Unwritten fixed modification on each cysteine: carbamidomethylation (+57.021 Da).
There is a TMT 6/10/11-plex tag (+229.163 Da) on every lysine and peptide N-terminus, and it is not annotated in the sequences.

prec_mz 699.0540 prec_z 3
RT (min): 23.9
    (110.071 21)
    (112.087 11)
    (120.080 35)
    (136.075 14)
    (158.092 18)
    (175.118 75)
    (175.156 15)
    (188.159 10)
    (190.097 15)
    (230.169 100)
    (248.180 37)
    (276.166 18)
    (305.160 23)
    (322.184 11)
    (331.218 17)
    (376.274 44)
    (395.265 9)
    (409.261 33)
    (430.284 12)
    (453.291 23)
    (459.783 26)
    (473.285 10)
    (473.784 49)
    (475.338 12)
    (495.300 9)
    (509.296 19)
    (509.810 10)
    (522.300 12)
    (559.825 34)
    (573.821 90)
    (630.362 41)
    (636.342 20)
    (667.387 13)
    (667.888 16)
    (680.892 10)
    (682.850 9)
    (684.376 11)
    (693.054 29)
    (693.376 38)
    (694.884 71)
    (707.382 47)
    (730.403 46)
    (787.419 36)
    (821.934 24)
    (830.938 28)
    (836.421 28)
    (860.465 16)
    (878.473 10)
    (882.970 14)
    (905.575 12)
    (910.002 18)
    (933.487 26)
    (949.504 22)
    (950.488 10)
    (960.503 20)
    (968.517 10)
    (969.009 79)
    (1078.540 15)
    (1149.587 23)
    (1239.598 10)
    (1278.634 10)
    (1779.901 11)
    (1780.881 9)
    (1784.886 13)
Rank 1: TKEEAELEANSLFR, almost certain, 99%
PTMs: only the fixed ones
Molecular formula: C86[13C]8H153N21[15N]2O30
Calculated monoisotopic mass: 2094.1363 Da
Error: +1.9 ppm
Intensity explained: 62%
Backbone bonds with an ion: 12 of 13
Source protein: UMP-CMP kinase 2, mitochondrial (CMPK2, R4GJC4)
Location: 167-180
Peak identities: immonium R-NH3 at 112.087, immonium F at 120.080, y1-NH3 at 158.092, y1 at 175.118, intact tag at 230.169, y2-NH3 at 305.160, y2 at 322.184, b1 at 331.218, b3++ at 409.261, b4++ at 473.784, b5++ at 509.296, y4 at 522.300, b6++ at 573.821, b7++ at 630.362, y5 at 636.342, precursor-H2O+++ at 693.054, precursor-NH3+++ at 693.376, b8++ at 694.884, y6 at 707.382, b9++ at 730.403, b10++ at 787.419, b11-H2O++ at 821.934, b11++ at 830.938, y7 at 836.421, b12-H2O++ at 878.473, y13++ at 882.970, y8 at 949.504, y9 at 1078.540, y10 at 1149.587, y11 at 1278.634

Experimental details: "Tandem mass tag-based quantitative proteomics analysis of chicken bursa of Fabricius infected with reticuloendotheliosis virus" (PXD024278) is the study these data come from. Species: Gallus gallus. The study examines how reticuloendotheliosis virus infection changes the proteome of the chicken bursa of Fabricius over time. Uninfected control chickens were compared with chickens 7, 14, 21 and 28 days after intraperitoneal infection, three chickens per group, using TMT labelling with all groups pooled in each multiplexed set. The sample: strain: specific-pathogen-free chicken; material: bursa of Fabricius; fraction: 8. Proteins were digested with trypsin. How were the spectra acquired? On Q Exactive Plus, using HCD.